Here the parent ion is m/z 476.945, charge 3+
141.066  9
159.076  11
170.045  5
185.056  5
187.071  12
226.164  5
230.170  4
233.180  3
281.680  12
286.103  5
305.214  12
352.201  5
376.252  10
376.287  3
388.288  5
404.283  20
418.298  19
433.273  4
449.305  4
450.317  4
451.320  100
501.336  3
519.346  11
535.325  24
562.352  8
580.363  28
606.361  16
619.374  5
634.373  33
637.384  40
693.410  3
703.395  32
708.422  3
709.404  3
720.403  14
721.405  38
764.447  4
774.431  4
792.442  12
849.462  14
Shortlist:
1) (+304.21)-LTDSAGEK(+304.21) 99%
Molecular formula: C49[13C]14H107N11[15N]4O21; Monoisotopic mass: 1427.8117 Da; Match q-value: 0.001; From protein: UBX domain-containing protein 6 (Ubxn6, Q99PL6); Taxon: Mus musculus; Order not fixed by the main ion series: none
Assigned peaks:
141.066  9 [internal SA-H2O]
159.076  11 [internal SA]
170.045  5 [?]
185.056  5 [?]
187.071  12 [internal GE]
226.164  5 [y1++]
230.170  4 [?]
233.180  3 [?]
281.680  12 [y2-H2O++]
286.103  5 [?]
305.214  12 [intact tag]
352.201  5 [?]
376.252  10 [?]
376.287  3 [?]
388.288  5 [?]
404.283  20 [?]
418.298  19 [b1]
433.273  4 [?]
449.305  4 [?]
450.317  4 [?]
451.320  100 [y1]
501.336  3 [b2-H2O]
519.346  11 [b2]
535.325  24 [?]
562.352  8 [y2-H2O]
580.363  28 [y2]
606.361  16 [?]
619.374  5 [y3-H2O]
634.373  33 [b3]
637.384  40 [y3]
693.410  3 [a4]
703.395  32 [b4-H2O]
708.422  3 [y4]
709.404  3 [?]
720.403  14 [?]
721.405  38 [b4]
764.447  4 [a5]
774.431  4 [b5-H2O]
792.442  12 [b5]
849.462  14 [b6]

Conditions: The material is from Mus musculus. Sample details: extract: streptavidin-enriched biotinylated proteins; fraction: fraction 4. Protease: trypsin. Fragmentation by HCD.